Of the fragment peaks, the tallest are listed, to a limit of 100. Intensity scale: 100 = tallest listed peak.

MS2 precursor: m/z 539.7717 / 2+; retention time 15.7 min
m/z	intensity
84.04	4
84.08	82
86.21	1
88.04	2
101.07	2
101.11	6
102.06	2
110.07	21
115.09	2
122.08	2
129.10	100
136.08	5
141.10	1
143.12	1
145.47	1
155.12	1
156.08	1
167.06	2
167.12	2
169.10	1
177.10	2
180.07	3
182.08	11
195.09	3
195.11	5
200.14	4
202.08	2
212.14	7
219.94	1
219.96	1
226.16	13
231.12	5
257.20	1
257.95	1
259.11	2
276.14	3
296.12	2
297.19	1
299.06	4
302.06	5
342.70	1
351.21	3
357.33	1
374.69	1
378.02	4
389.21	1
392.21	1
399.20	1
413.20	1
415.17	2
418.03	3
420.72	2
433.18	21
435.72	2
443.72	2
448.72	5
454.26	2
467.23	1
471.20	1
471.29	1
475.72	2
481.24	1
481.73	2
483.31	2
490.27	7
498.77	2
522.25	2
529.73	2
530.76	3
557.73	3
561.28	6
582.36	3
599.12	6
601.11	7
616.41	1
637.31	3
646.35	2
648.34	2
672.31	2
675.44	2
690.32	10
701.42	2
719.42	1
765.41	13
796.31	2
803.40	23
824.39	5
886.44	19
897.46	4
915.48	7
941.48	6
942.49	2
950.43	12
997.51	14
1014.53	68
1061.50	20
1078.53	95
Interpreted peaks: imm. E-18 = 84.04 | imm. K-17 = 84.08 | a1 = 101.11 | imm. E = 102.06 | imm. H = 110.07 | imm. Y = 136.08 | y1 = 182.08 | b2-64 = 212.14 | b2-17 = 259.11 | b2 = 276.14 | y3 = 296.12 | b6^2 = 392.21 | y4-18 = 415.17 | b7^2 = 420.72 | y4 = 433.18 | y8-64^2 = 443.72 | b4-64 = 454.26 | y8^2 = 475.72 | prec-18^2 = 530.76 | y5 = 561.28 | b5-64 = 582.36 | b5 = 646.35 | y6-18 = 672.31 | y6 = 690.32 | b6-18 = 765.41 | y7 = 803.40 | y8-64 = 886.44 | b8 = 897.46 | y8 = 950.43 | prec = 1078.53
Peptide: KM[+15.9949]IEKHGGY
Match confidence: very high
Monoisotopic mass: 1077.5277 Da | Precursor mass error: +1.0 ppm | Matched intensity: 50% | Bonds covered: 8 of 8 | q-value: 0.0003 | Source protein: Importin-7 (IPO7, O95373) | Position in protein: 1009-1017

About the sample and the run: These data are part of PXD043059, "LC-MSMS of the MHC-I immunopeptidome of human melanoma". The sample material stems from Homo sapiens. The sample: extract: MHC class I immunoprecipitated peptides. These are peptides measured without any protease digest. What were the spectra measured on? orbitrap.